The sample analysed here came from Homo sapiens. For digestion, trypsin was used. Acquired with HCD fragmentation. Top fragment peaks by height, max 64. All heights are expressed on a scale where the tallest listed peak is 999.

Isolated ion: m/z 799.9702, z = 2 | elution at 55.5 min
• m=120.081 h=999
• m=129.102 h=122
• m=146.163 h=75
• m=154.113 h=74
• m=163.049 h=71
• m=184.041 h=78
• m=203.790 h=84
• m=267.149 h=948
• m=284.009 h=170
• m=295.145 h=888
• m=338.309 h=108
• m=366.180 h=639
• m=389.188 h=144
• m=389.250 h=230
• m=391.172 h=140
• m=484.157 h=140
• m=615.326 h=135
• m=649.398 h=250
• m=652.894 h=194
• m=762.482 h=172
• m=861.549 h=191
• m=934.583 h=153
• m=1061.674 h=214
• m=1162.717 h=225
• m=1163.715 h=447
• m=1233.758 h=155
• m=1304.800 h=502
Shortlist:
1. FFAATSIVLFLNKK, very strong, 99%
Molecular formula: C79H123N17O18 | Calculated mass: 1597.9232 Da | Matched intensity: 76% | Cleavages seen: 8 of 13 | Protein match: Guanine nucleotide-binding protein G(t) subunit alpha-2 (GNAT2, P19087) | Location: 258-271
Fragment ions:
immonium F	120.081
a2	267.149
b2	295.145
b3	366.180
y12	1304.800
y5	649.398
y3	389.250
y10	1162.717
y9	1061.674
y12(2+)	652.894
y7	861.549
y6	762.482
y11	1233.758
y1-H2O	129.102